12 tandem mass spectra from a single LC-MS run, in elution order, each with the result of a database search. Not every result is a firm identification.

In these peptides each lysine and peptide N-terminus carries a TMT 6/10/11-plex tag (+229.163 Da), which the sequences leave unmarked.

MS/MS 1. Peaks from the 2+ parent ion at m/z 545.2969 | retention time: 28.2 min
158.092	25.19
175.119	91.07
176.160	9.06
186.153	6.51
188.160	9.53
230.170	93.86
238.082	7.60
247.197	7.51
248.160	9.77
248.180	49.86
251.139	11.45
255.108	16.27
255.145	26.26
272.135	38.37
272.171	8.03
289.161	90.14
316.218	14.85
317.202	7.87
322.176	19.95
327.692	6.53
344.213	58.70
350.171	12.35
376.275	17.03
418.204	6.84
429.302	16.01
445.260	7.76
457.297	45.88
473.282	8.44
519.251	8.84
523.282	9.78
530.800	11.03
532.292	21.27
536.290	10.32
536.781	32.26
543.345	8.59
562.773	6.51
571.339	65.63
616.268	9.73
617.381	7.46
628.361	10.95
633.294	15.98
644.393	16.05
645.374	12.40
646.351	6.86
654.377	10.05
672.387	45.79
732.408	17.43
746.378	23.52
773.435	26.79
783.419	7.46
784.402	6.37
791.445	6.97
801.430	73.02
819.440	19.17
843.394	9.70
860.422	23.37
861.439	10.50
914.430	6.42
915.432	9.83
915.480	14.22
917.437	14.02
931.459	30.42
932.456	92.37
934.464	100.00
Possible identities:
1. NLNTENR	0.99
Modifications: only the fixed ones
Molecular formula: C41[13C]4H77N14[15N]O16
Matched intensity: 56%
Bonds covered: 6 of 6
Protein's organism: Drosophila melanogaster
Ions assigned: 158.092 -> y1-NH3; 175.119 -> y1; 230.170 -> intact tag; 272.135 -> y2-NH3; 289.161 -> y2; 316.218 -> a1; 344.213 -> b1; 418.204 -> y3; 429.302 -> a2; 457.297 -> b2; 519.251 -> y4; 536.290 -> precursor-H2O++; 536.781 -> precursor-NH3++; 543.345 -> a3; 571.339 -> b3; 616.268 -> y5-NH3; 633.294 -> y5; 644.393 -> a4; 654.377 -> b4-H2O; 672.387 -> b4; 746.378 -> y6; 773.435 -> a5; 783.419 -> b5-H2O; 784.402 -> b5-NH3; 801.430 -> b5; 915.480 -> b6

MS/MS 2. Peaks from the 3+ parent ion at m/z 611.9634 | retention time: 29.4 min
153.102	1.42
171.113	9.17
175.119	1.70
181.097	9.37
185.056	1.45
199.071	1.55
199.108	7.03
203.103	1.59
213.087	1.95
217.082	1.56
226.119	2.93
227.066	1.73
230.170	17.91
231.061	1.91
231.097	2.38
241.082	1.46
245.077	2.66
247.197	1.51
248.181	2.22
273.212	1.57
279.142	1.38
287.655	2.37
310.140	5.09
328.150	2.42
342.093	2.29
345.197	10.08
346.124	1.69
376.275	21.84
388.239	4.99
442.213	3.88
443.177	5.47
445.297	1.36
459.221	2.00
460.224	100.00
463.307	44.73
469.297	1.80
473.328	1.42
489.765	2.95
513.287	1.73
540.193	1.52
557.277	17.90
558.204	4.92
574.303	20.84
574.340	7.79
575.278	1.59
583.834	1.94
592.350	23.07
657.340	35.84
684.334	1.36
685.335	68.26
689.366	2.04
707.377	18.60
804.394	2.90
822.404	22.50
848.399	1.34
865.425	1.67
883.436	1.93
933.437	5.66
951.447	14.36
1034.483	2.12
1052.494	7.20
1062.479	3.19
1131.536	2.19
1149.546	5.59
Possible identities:
1. DDPQPTEDDESK	0.99
Modifications: only the fixed ones
Molecular formula: C70[13C]8H122N16[15N]2O32
Matched intensity: 89%
Bonds covered: 11 of 11
Protein's organism: Drosophila melanogaster
Ions assigned: 171.113 -> internal PT-CO; 181.097 -> internal PT-H2O; 199.071 -> internal ES-H2O; 199.108 -> internal PT; 203.103 -> internal TE-CO; 213.087 -> internal DP; 217.082 -> internal ES; 226.119 -> internal PQ; 227.066 -> internal ED-H2O; 230.170 -> intact tag; 231.061 -> internal DD; 231.097 -> internal TE; 245.077 -> internal ED; 310.140 -> internal PTE-H2O; 328.150 -> internal PTE; 345.197 -> b1; 346.124 -> internal TED; 376.275 -> y1; 442.213 -> b2-H2O; 443.177 -> internal PTED; 445.297 -> y2-H2O; 460.224 -> b2; 463.307 -> y2; 557.277 -> b3; 558.204 -> internal PTEDD; 574.340 -> y3-H2O; 575.278 -> y8++; 592.350 -> y3; 657.340 -> a4; 685.335 -> b4; 689.366 -> y4-H2O; 707.377 -> y4; 804.394 -> y5-H2O; 822.404 -> y5; 865.425 -> b6-H2O; 883.436 -> b6; 933.437 -> y6-H2O; 951.447 -> y6; 1034.483 -> y7-H2O; 1052.494 -> y7; 1131.536 -> y8-H2O; 1149.546 -> y8

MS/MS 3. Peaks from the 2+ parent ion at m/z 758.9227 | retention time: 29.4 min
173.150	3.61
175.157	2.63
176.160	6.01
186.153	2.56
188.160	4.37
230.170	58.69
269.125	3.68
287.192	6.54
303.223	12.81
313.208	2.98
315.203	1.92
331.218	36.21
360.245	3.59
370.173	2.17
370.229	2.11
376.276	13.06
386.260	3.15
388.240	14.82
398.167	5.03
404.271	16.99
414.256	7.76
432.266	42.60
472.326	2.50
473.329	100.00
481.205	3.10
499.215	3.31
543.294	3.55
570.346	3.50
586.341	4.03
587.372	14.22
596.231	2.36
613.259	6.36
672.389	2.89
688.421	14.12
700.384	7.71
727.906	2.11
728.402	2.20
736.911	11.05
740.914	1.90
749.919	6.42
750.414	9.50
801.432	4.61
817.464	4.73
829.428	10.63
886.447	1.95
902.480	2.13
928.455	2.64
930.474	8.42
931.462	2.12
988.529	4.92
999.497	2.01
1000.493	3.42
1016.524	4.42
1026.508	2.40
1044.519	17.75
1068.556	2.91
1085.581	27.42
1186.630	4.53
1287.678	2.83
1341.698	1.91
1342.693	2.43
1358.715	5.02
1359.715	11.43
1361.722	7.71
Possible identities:
1. TTPGNETNPK	0.99
Modifications: only the fixed ones
Molecular formula: C59[13C]8H111N15[15N]2O22
Matched intensity: 79%
Bonds covered: 9 of 9
Ions assigned: 230.170 -> intact tag; 269.125 -> internal PGN; 303.223 -> a1; 331.218 -> b1; 370.173 -> internal TPGN; 376.276 -> y1; 398.167 -> internal PGNE; 404.271 -> a2; 414.256 -> b2-H2O; 432.266 -> b2; 473.329 -> y2; 499.215 -> internal PGNET; 543.294 -> y8++; 570.346 -> y3-NH3; 586.341 -> b4; 587.372 -> y3; 613.259 -> internal PGNETN; 672.389 -> a5; 688.421 -> y4; 700.384 -> b5; 749.919 -> precursor-H2O++; 750.414 -> precursor-NH3++; 801.432 -> a6; 817.464 -> y5; 829.428 -> b6; 902.480 -> a7; 930.474 -> b7; 988.529 -> y7; 1016.524 -> a8; 1026.508 -> b8-H2O; 1044.519 -> b8; 1068.556 -> y8-NH3; 1085.581 -> y8; 1186.630 -> y9

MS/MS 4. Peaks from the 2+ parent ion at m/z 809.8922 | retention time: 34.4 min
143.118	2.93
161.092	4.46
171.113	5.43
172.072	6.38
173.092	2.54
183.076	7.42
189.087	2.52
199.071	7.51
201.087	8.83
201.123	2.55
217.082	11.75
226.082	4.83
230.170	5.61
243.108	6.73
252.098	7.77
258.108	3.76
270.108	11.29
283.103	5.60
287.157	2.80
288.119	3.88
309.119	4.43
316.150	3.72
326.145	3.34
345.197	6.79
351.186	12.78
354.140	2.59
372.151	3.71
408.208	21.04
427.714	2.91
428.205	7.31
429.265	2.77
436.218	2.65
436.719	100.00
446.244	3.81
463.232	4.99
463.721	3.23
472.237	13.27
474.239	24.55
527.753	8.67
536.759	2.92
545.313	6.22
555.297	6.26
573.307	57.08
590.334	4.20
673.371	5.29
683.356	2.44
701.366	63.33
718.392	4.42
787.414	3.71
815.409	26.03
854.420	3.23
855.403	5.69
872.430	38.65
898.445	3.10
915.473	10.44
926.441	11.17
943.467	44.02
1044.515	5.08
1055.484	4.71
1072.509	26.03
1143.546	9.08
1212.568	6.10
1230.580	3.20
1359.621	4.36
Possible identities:
1. DEVQNGAEASEVAA	0.99
Modifications: only the fixed ones
Molecular formula: C63[13C]4H108N17[15N]O28
Matched intensity: 68%
Bonds covered: 12 of 13
Protein's organism: Drosophila melanogaster
Ions assigned: 143.118 -> internal VA-CO; 161.092 -> y2; 171.113 -> internal VA; 172.072 -> internal NG; 173.092 -> internal AE-CO; 183.076 -> internal AE-H2O; 189.087 -> internal SE-CO; 199.071 -> internal SE-H2O; 201.087 -> internal AE; 217.082 -> internal SE; 230.170 -> intact tag; 243.108 -> internal QN; 258.108 -> internal GAE; 270.108 -> internal EAS-H2O; 288.119 -> internal EAS; 316.150 -> internal SEV; 345.197 -> b1; 372.151 -> internal NGAE; 446.244 -> a2; 474.239 -> b2; 545.313 -> a3; 555.297 -> b3-H2O; 573.307 -> b3; 673.371 -> a4; 683.356 -> b4-H2O; 701.366 -> b4; 787.414 -> a5; 815.409 -> b5; 854.420 -> b6-H2O; 855.403 -> b6-NH3; 872.430 -> b6; 915.473 -> a7; 926.441 -> b7-NH3; 943.467 -> b7; 1044.515 -> a8; 1055.484 -> b8-NH3; 1072.509 -> b8; 1143.546 -> b9; 1212.568 -> b10-H2O; 1230.580 -> b10; 1359.621 -> b11

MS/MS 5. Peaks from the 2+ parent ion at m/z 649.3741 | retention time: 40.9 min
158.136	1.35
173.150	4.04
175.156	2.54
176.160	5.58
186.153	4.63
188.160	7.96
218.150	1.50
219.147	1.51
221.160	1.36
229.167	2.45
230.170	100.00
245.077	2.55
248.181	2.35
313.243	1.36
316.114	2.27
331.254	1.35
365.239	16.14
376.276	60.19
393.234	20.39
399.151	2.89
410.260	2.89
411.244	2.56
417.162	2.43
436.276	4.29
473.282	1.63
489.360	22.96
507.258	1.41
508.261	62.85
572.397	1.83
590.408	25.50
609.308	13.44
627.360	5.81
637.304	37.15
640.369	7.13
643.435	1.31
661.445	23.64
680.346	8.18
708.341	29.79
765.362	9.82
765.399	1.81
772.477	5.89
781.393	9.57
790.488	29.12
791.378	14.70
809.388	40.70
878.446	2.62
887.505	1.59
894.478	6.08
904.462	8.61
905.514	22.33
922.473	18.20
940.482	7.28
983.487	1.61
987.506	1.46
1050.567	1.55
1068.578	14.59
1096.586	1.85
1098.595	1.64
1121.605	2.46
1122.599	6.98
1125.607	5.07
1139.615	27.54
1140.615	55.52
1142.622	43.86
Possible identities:
1. YDEATIK	0.99
Modifications: only the fixed ones
Molecular formula: C53[13C]8H98N10[15N]2O18
Matched intensity: 71%
Bonds covered: 6 of 6
Protein's organism: Drosophila melanogaster
Ions assigned: 230.170 -> intact tag; 245.077 -> internal DE; 316.114 -> internal DEA; 365.239 -> a1; 376.276 -> y1; 393.234 -> b1; 417.162 -> internal DEAT; 489.360 -> y2; 508.261 -> b2; 572.397 -> y3-H2O; 590.408 -> y3; 609.308 -> a3; 637.304 -> b3; 640.369 -> precursor-H2O++; 643.435 -> y4-H2O; 661.445 -> y4; 680.346 -> a4; 708.341 -> b4; 772.477 -> y5-H2O; 781.393 -> a5; 790.488 -> y5; 791.378 -> b5-H2O; 809.388 -> b5; 887.505 -> y6-H2O; 894.478 -> a6; 904.462 -> b6-H2O; 905.514 -> y6; 922.473 -> b6

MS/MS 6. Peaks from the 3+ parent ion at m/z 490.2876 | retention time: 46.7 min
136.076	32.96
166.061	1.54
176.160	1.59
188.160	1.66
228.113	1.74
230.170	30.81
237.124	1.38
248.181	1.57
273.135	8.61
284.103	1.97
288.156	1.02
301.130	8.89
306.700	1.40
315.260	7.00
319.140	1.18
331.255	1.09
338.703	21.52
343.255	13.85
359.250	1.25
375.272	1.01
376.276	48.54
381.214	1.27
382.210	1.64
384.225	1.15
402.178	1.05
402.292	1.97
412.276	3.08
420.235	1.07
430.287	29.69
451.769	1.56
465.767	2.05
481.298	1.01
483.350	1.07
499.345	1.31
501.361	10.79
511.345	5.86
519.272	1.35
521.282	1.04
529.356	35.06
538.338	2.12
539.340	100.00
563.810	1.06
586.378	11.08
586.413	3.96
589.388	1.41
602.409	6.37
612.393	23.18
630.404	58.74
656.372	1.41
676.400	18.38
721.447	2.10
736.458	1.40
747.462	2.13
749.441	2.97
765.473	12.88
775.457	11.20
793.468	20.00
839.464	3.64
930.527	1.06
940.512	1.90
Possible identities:
1. ISVTYHYK	0.90
Modifications: only the fixed ones
Molecular formula: C64[13C]8H111N13[15N]2O17
Matched intensity: 90%
Bonds covered: 7 of 7
Protein's organism: Drosophila melanogaster
Ions assigned: 136.076 -> imm Y; 230.170 -> intact tag; 273.135 -> internal YH-CO; 288.156 -> internal SVT; 301.130 -> internal YH; 315.260 -> a1; 338.703 -> y3++; 343.255 -> b1; 359.250 -> y1-NH3; 376.276 -> y1; 402.178 -> internal TYH; 402.292 -> a2; 412.276 -> b2-H2O; 420.235 -> y4++; 430.287 -> b2; 465.767 -> b6++; 501.361 -> a3; 511.345 -> b3-H2O; 529.356 -> b3; 539.340 -> y2; 563.810 -> y7++; 602.409 -> a4; 612.393 -> b4-H2O; 630.404 -> b4; 676.400 -> y3; 765.473 -> a5; 775.457 -> b5-H2O; 793.468 -> b5; 839.464 -> y4; 930.527 -> b6; 940.512 -> y5

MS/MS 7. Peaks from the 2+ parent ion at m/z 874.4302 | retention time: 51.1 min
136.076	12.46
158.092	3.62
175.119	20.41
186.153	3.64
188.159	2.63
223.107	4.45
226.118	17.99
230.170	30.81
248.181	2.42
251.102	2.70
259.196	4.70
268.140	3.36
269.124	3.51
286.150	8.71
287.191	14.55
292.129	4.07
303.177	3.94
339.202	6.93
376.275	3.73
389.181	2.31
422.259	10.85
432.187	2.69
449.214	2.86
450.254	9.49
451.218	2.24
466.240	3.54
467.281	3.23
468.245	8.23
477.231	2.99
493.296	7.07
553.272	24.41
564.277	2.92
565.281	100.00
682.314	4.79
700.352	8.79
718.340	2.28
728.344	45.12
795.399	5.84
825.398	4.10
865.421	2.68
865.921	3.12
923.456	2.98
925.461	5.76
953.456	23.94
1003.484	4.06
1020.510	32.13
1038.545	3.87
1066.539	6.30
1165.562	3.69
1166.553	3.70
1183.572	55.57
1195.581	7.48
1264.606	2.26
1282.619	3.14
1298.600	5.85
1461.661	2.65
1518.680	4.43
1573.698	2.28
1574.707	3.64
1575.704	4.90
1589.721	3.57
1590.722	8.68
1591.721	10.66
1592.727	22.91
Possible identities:
1. GYDYPQLESYQR	0.99
Modifications: only the fixed ones
Molecular formula: C76[13C]4H115N18[15N]O25
Matched intensity: 84%
Bonds covered: 11 of 11
Protein's organism: Drosophila melanogaster
Ions assigned: 136.076 -> imm Y; 158.092 -> y1-NH3; 175.119 -> y1; 223.107 -> internal SY-CO; 226.118 -> internal PQ; 230.170 -> intact tag; 251.102 -> internal SY; 259.196 -> a1; 286.150 -> y2-NH3; 287.191 -> b1; 292.129 -> internal YQ; 303.177 -> y2; 339.202 -> internal PQL; 389.181 -> internal YPQ; 422.259 -> a2; 449.214 -> y3-NH3; 450.254 -> b2; 466.240 -> y3; 468.245 -> internal PQLE; 553.272 -> y4; 565.281 -> b3; 682.314 -> y5; 700.352 -> a4; 718.340 -> internal PQLESY; 728.344 -> b4; 795.399 -> y6; 825.398 -> b5; 865.421 -> precursor-H2O++; 865.921 -> precursor-NH3++; 923.456 -> y7; 925.461 -> a6; 953.456 -> b6; 1003.484 -> y8-NH3; 1020.510 -> y8; 1038.545 -> a7; 1066.539 -> b7; 1165.562 -> y9-H2O; 1166.553 -> y9-NH3; 1183.572 -> y9; 1195.581 -> b8; 1264.606 -> b9-H2O; 1282.619 -> b9; 1298.600 -> y10; 1461.661 -> y11

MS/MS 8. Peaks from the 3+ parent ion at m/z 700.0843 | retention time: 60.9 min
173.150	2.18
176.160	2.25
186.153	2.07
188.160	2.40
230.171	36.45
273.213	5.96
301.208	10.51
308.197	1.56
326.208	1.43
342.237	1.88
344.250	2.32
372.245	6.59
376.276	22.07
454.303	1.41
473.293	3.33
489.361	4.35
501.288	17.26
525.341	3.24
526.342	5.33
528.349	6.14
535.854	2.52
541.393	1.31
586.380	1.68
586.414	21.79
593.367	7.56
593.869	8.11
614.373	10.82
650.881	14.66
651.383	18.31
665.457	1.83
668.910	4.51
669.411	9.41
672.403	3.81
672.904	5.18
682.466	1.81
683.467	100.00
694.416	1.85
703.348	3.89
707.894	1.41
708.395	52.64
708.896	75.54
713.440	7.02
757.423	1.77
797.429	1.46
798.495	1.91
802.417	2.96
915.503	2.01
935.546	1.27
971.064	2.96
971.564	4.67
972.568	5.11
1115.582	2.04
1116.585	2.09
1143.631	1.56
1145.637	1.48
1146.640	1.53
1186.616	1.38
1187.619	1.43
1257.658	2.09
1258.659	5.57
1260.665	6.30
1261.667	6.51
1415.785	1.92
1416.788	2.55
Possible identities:
1. AAEIVKDDDPPIK	0.99
Modifications: only the fixed ones
Molecular formula: C86[13C]12H163N18[15N]3O28
Matched intensity: 81%
Bonds covered: 12 of 12
Ions assigned: 230.171 -> intact tag; 273.213 -> a1; 301.208 -> b1; 308.197 -> internal PPI; 342.237 -> y4++; 344.250 -> a2; 372.245 -> b2; 376.276 -> y1; 473.293 -> a3; 489.361 -> y2; 501.288 -> b3; 535.854 -> b6++; 586.380 -> a4; 586.414 -> y3; 593.367 -> b7++; 593.869 -> b7++ 13C; 614.373 -> b4; 650.881 -> b8++; 651.383 -> b8++ 13C; 665.457 -> y4-H2O; 683.467 -> y4; 694.416 -> precursor-NH3+++; 703.348 -> internal KDDD; 708.395 -> b9++; 708.896 -> b9++ 13C; 713.440 -> b5; 798.495 -> y5; 1415.785 -> b9; 1416.788 -> b9 13C

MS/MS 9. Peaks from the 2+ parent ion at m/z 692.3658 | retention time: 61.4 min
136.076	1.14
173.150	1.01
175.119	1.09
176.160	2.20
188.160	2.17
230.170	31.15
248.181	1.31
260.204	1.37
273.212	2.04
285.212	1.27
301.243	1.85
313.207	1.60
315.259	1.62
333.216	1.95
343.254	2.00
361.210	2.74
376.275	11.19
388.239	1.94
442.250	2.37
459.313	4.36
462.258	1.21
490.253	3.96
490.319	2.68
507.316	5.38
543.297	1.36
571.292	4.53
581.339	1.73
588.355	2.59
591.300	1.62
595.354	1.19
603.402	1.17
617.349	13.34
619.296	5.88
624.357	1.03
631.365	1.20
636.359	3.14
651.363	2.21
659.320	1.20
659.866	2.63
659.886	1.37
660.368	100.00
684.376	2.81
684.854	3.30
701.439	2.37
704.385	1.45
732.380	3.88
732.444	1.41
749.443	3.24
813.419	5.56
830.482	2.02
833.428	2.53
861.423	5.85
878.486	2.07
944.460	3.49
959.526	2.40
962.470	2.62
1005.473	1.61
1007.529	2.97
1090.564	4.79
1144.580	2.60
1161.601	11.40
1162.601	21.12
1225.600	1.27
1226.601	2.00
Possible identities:
1. MEELEM[+15.9949]K	0.55
2. M[+15.9949]EELEMK	0.30
The site of the modification is ambiguous.
Ions assigned, assuming the first: 230.170 -> intact tag; 333.216 -> a1; 361.210 -> b1; 376.275 -> y1; 459.313 -> y2-CH4SO; 462.258 -> a2; 490.253 -> b2; 588.355 -> y3-CH4SO; 591.300 -> a3; 619.296 -> b3; 660.368 -> precursor-CH4SO++; 701.439 -> y4-CH4SO; 704.385 -> a4; 732.380 -> b4; 830.482 -> y5-CH4SO; 833.428 -> a5; 861.423 -> b5; 944.460 -> b6-CH4SO; 959.526 -> y6-CH4SO

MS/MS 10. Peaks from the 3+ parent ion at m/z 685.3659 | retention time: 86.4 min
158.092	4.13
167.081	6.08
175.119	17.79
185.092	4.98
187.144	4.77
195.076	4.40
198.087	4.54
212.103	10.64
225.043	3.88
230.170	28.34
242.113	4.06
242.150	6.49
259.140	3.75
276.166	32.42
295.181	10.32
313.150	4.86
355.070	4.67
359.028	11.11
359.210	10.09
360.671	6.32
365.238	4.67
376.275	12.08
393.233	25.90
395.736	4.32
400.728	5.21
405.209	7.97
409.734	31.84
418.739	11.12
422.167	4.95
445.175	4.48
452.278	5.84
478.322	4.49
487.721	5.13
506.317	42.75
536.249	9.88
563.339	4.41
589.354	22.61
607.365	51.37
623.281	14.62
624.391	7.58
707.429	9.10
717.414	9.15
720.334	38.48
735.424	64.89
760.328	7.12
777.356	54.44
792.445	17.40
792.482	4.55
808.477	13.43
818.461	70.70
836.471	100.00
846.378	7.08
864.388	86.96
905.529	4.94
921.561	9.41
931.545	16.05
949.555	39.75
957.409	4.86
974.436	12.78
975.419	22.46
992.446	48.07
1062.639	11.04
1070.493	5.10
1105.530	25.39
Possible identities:
1. YLTQTLLQSGPSMETR	0.99
Modifications: only the fixed ones
Molecular formula: C86[13C]4H149N22[15N]O29S
Matched intensity: 83%
Bonds covered: 15 of 15
Protein's organism: Drosophila melanogaster
Ions assigned: 158.092 -> y1-NH3; 167.081 -> internal PS-H2O; 175.119 -> y1; 185.092 -> internal PS; 230.170 -> intact tag; 242.113 -> internal SGP; 242.150 -> internal LQ; 259.140 -> y2-NH3; 276.166 -> y2; 360.671 -> y6++; 365.238 -> a1; 393.233 -> b1; 405.209 -> y3; 445.175 -> internal PSME; 478.322 -> a2; 487.721 -> y9-H2O++; 506.317 -> b2; 536.249 -> y4; 589.354 -> b3-H2O; 607.365 -> b3; 623.281 -> y5; 707.429 -> a4; 717.414 -> b4-H2O; 720.334 -> y6; 735.424 -> b4; 760.328 -> y7-NH3; 777.356 -> y7; 808.477 -> a5; 818.461 -> b5-H2O; 836.471 -> b5; 846.378 -> y8-H2O; 864.388 -> y8; 921.561 -> a6; 931.545 -> b6-H2O; 949.555 -> b6; 974.436 -> y9-H2O; 975.419 -> y9-NH3; 992.446 -> y9; 1062.639 -> b7; 1105.530 -> y10

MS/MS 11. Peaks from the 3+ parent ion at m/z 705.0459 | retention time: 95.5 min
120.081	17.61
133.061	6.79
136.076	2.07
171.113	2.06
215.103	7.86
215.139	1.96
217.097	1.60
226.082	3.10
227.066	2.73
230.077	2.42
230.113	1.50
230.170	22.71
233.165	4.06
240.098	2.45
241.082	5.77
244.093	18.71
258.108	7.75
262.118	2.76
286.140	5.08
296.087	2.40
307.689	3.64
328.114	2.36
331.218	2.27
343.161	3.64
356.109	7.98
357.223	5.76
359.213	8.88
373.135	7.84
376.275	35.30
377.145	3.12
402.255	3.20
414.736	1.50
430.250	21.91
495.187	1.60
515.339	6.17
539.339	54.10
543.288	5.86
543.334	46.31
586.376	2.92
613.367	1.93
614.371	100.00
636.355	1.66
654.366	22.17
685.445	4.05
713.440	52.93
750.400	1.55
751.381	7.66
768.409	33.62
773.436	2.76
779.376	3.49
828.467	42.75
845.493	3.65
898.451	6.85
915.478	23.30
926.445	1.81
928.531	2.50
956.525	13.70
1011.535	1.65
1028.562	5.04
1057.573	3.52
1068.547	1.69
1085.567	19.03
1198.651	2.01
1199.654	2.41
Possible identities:
1. EAIAVDQELFNDYK	0.99
Modifications: only the fixed ones
Molecular formula: C90[13C]8H151N19[15N]2O30
Matched intensity: 90%
Bonds covered: 13 of 13
Protein's organism: Drosophila melanogaster
Ions assigned: 120.081 -> imm F; 136.076 -> imm Y; 171.113 -> internal AV; 215.103 -> internal VD; 230.077 -> internal ND; 230.113 -> internal QE-CO; 230.170 -> intact tag; 240.098 -> internal QE-H2O; 244.093 -> internal DQ; 258.108 -> internal QE; 262.118 -> internal FN; 286.140 -> internal AVD; 331.218 -> a1; 343.161 -> internal VDQ; 359.213 -> b1; 373.135 -> internal DQE; 376.275 -> y1; 377.145 -> internal FND; 402.255 -> a2; 430.250 -> b2; 515.339 -> a3; 539.339 -> y2; 543.334 -> b3; 586.376 -> a4; 614.371 -> b4; 636.355 -> y3-H2O; 654.366 -> y3; 685.445 -> a5; 713.440 -> b5; 750.400 -> y4-H2O; 751.381 -> y4-NH3; 768.409 -> y4; 828.467 -> b6; 898.451 -> y5-NH3; 915.478 -> y5; 928.531 -> a7; 956.525 -> b7; 1011.535 -> y6-NH3; 1028.562 -> y6; 1057.573 -> a8; 1068.547 -> b8-NH3; 1085.567 -> b8; 1198.651 -> b9; 1199.654 -> b9 13C

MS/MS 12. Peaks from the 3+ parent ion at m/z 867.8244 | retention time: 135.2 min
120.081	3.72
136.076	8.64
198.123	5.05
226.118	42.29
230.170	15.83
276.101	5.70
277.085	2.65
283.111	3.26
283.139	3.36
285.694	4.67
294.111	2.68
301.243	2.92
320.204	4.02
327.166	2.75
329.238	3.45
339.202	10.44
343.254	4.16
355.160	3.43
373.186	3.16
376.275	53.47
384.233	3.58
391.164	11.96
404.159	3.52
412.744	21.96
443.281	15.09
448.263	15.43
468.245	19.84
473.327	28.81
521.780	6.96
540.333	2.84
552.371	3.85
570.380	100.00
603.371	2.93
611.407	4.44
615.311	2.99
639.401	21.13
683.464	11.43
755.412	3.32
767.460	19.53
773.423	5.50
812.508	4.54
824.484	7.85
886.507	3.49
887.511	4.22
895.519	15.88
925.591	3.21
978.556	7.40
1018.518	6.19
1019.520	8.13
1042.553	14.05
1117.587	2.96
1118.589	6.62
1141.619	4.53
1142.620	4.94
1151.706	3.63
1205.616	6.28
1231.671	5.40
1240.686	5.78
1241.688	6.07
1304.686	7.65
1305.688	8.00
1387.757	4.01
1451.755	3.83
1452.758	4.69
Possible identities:
1. VNPVQGAM[+15.9949]YVFPQIEIPPK	0.99
Modifications: oxidation on M8
Molecular formula: C116[13C]8H195N25[15N]2O31S
Matched intensity: 78%
Bonds covered: 17 of 18
Protein's organism: Drosophila melanogaster
Ions assigned: 120.081 -> imm F; 136.076 -> imm Y; 198.123 -> internal PQ-CO; 226.118 -> internal PQ; 230.170 -> intact tag; 276.101 -> internal GAM[+15.9949]; 285.694 -> y3++; 301.243 -> a1; 329.238 -> b1; 339.202 -> internal PQI; 373.186 -> internal FPQ; 376.275 -> y1; 404.159 -> internal QGAM[+15.9949]; 443.281 -> b2; 468.245 -> internal PQIE; 473.327 -> y2; 540.333 -> b3; 552.371 -> y3-H2O; 570.380 -> y3; 611.407 -> a4; 639.401 -> b4; 683.464 -> y4; 767.460 -> b5; 812.508 -> y5; 824.484 -> b6; 895.519 -> b7; 925.591 -> y6; 978.556 -> b8-CH4SO; 1042.553 -> b8; 1141.619 -> b9-CH4SO; 1142.620 -> b9-CH4SO 13C; 1205.616 -> b9; 1240.686 -> b10-CH4SO; 1241.688 -> b10-CH4SO 13C; 1304.686 -> b10; 1305.688 -> b10 13C; 1387.757 -> b11-CH4SO; 1451.755 -> b11; 1452.758 -> b11 13C

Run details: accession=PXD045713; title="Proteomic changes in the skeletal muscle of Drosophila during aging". The biological material was derived from Drosophila melanogaster. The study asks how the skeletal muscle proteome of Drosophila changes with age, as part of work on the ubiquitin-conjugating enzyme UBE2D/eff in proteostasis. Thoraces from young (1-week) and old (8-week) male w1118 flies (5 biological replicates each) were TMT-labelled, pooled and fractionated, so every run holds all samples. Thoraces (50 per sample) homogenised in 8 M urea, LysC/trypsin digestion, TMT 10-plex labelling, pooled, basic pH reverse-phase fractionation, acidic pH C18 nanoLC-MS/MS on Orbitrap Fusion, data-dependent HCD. Sample details: run type: fraction series; strain: w1118; material: thorax (skeletal muscle), male; mixed conditions: age 1 week and 8 weeks; fraction: 9. Proteolysis was carried out with trypsin. Setup: Orbitrap Fusion, HCD.